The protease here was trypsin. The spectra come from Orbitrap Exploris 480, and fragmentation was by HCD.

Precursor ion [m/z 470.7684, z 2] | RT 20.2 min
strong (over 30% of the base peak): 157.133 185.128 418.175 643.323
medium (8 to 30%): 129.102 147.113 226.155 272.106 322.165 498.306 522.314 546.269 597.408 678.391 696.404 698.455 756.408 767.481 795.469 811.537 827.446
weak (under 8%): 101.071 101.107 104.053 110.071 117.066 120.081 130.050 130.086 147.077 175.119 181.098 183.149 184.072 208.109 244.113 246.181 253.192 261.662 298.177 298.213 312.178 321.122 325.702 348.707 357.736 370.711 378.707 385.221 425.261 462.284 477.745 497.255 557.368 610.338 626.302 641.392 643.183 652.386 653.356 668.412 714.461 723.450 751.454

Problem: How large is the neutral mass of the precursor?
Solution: 939.522 Da, calculated as (m/z − 1.00728) × 2.

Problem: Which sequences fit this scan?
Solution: IALPKPC(pam)Q
Chance of being right: 0.90

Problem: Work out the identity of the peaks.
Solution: 101.071 is Q immonium; 101.107 is K immonium; 130.050 is y1-NH3; 147.077 is y1; 157.133 is a2; 185.128 is b2; 226.155 is int(PK); 244.113 is int(PC(pam)-CO); 272.106 is int(PC(pam)); 298.213 is b3; 321.122 is y2; 322.165 is y5^2; 378.707 is y6^2; 418.175 is y3; 497.255 is int(PKPC(pam)); 546.269 is y4; 626.302 is y5-NH3; 643.323 is y5; 756.408 is y6; 827.446 is y7